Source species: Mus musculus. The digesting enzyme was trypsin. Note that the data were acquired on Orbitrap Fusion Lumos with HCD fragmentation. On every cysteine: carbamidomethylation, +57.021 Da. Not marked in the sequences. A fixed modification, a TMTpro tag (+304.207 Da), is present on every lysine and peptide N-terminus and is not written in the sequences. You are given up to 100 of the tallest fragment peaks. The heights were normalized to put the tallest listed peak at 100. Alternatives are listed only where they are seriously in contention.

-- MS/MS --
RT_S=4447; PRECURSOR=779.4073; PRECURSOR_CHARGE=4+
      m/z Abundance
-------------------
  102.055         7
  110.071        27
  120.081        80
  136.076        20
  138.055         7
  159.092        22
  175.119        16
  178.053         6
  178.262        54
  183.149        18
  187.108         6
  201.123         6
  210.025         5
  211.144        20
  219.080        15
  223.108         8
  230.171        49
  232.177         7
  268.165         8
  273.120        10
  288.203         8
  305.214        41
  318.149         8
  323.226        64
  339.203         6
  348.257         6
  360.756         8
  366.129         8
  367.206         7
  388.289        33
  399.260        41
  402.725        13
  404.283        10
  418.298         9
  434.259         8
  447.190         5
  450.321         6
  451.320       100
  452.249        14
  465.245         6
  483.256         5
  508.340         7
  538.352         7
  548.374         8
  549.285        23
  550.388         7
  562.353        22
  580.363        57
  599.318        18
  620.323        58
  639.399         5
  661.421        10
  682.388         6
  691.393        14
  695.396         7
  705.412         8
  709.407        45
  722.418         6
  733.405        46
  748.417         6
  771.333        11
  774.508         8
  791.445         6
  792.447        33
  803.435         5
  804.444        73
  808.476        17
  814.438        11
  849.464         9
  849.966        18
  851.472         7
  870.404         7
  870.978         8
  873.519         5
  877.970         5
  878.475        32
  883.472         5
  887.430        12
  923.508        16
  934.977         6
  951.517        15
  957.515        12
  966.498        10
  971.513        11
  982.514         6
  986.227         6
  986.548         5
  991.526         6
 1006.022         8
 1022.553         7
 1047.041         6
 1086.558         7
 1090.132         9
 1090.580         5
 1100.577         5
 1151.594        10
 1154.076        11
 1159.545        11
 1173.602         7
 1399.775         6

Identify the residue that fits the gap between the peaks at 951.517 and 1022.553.
The distance between the peaks is 71.036, which fits the residue mass of alanine (A), 71.037.

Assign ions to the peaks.
mz,ion
102.055,immonium E
120.081,immonium F
136.076,immonium Y
159.092,immonium W
305.214,whole tag
366.129,int(SYD)
434.259,b1
451.320,y1
549.285,b2
562.353,y2-H2O
580.363,y2
620.323,b3
691.393,y3-H2O
705.412,a4
709.407,y3
733.405,b4
748.417,int(AEKN[Deamidated])
791.445,y4-NH3
792.447,b9++
804.444,b5
808.476,y4
849.966,b10++
878.475,b11++
923.508,y5
951.517,b6
971.513,b12++
982.514,y11++
1006.022,b13-H2O++
1022.553,b7
1047.041,y12++
1086.558,y6
1151.594,b8
1154.076,b15++
1173.602,y7

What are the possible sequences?
EDAIAFAEKN[Deamidated]GWSYDVEEK
Posterior probability: 0.99

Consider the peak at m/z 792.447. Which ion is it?
The ion at m/z 792.447 is b9++, corresponding to the first 9 residues (EDAIAFAEK), charge 2+.

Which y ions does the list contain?
y1, y2, y3, y4, y5, y6, y7, y11 and y12.